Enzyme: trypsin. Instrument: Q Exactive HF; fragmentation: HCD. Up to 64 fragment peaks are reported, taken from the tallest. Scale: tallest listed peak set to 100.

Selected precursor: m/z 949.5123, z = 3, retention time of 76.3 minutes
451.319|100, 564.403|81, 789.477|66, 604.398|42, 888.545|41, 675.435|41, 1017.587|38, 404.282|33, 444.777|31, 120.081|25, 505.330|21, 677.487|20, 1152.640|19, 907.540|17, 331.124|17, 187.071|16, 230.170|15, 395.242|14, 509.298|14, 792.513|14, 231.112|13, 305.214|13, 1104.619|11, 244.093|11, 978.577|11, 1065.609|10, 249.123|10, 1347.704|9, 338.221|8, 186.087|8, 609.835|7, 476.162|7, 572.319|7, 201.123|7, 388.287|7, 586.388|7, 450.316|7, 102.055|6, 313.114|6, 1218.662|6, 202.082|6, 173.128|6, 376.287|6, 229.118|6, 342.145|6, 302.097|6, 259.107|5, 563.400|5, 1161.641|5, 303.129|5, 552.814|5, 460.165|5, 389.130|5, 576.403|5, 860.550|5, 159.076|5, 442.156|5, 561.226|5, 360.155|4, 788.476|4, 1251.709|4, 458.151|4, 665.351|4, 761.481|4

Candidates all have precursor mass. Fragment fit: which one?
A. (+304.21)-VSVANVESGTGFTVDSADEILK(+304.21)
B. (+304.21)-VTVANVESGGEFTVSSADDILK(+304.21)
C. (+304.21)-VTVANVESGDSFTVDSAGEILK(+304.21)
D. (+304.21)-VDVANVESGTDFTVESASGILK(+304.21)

Option B.

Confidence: almost certain
Ions assigned: 102.055 immonium E; 120.081 immonium F; 159.076 internal SA; 173.128 internal TV-CO; 186.087 internal AN; 187.071 internal GE; 201.123 internal TV; 202.082 internal SGG; 229.118 internal VE; 231.112 internal FT-H2O; 244.093 internal GGE; 249.123 internal FT; 302.097 internal ADD; 305.214 whole tag; 331.124 internal ESGG; 376.287 a1; 389.130 internal SADD; 404.282 b1; 451.319 y1; 505.330 b2; 564.403 y2; 576.403 a3; 586.388 b3-H2O; 604.398 b3; 675.435 b4; 677.487 y3; 761.481 a5; 789.477 b5; 792.513 y4; 860.550 a6; 888.545 b6; 907.540 y5; 978.577 y6; 1017.587 b7; 1065.609 y7; 1104.619 b8; 1152.640 y8; 1161.641 b9; 1218.662 b10; 1251.709 y9; 1347.704 b11